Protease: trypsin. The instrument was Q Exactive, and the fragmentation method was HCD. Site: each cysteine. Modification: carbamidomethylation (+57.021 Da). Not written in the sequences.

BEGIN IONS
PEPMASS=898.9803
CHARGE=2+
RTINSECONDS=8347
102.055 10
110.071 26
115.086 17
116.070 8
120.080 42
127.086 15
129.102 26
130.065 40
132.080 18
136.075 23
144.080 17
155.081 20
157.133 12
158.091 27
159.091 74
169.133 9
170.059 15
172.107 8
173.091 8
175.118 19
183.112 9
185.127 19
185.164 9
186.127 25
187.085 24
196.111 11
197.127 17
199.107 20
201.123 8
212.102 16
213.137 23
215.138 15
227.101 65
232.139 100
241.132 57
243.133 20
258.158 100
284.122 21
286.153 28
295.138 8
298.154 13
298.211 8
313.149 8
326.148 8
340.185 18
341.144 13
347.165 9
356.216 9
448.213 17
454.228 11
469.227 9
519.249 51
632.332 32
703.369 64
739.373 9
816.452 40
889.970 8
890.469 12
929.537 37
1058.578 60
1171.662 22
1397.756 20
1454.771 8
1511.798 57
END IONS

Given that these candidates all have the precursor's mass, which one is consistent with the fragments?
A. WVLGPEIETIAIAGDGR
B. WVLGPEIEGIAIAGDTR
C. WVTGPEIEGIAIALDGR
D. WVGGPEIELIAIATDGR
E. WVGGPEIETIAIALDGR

Answer: D

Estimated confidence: 0.99
Identified fragments: 102.055 = imm. E; 127.086 = int(GP-CO); 155.081 = int(GP); 157.133 = int(IA-CO); 158.091 = y(1)-NH3; 159.091 = imm. W; 173.091 = int(AT); 175.118 = y(1); 185.127 = int(IA); 199.107 = int(PE-CO); 212.102 = int(GGP); 215.138 = int(EI-CO); 227.101 = int(PE); 232.139 = y(2); 243.133 = int(EI); 258.158 = a(2); 284.122 = int(GPE); 286.153 = b(2); 298.211 = int(LIA); 340.185 = int(PEI); 341.144 = int(GGPE); 347.165 = y(3); 356.216 = int(IEL); 448.213 = y(4); 469.227 = int(PEIE); 519.249 = y(5); 632.332 = y(6); 703.369 = y(7); 739.373 = b(7); 816.452 = y(8); 889.970 = parent-H2O(2+); 890.469 = parent-NH3(2+); 929.537 = y(9); 1058.578 = y(10); 1171.662 = y(11); 1397.756 = y(13); 1454.771 = y(14); 1511.798 = y(15)